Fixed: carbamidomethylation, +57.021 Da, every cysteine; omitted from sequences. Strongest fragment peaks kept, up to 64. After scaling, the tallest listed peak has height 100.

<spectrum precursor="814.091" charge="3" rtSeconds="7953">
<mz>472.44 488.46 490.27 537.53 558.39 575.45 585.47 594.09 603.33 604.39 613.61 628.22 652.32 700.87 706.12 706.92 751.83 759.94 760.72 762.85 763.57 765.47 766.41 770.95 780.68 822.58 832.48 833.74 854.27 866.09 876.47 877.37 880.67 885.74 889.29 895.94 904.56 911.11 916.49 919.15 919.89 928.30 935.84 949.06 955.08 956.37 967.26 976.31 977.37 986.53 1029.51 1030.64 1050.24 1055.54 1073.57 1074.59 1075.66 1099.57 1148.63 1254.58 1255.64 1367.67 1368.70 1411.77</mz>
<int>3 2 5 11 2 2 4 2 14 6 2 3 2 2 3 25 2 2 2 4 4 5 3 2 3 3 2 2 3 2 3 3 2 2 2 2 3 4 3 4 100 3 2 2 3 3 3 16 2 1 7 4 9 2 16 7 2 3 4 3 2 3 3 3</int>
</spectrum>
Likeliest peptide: DGGLFIPSEIPQLPSGWIEAWK [highly likely, 90%]
Elemental formula: C116H170N26O32
Share of listed intensity explained: 58%
Bond coverage: 6 of 21
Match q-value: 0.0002
Organism: Schizosaccharomyces pombe
Order not fixed by the main ion series: D1-F5, P7-E9, P11-Q12, P14-K22
Peaks accounted for:
y9 1073.57
y9²⁺ 537.53
y12 +PQL 1411.77
y13²⁺ +I 762.85
y16²⁺ +PSE 919.89
b5 490.27
b6 +I 603.33
b9 +PSE 916.49
b10 +I 1029.51
b12 +PQ 1254.58
b13 +L 1367.67
y17²⁺ or y8 976.31
b6 iso1 604.39
b10 iso1 1030.64
y9 iso1 1074.59
b12 iso1 1255.64
b13 iso1 1368.70

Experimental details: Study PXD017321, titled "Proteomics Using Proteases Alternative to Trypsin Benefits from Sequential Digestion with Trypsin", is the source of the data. Sample: Schizosaccharomyces pombe OY26. The mass spectrometer used was LTQ Orbitrap Elite, with CID as the fragmentation method. Fragments were measured at unit resolution, so match them within 0.5 m/z.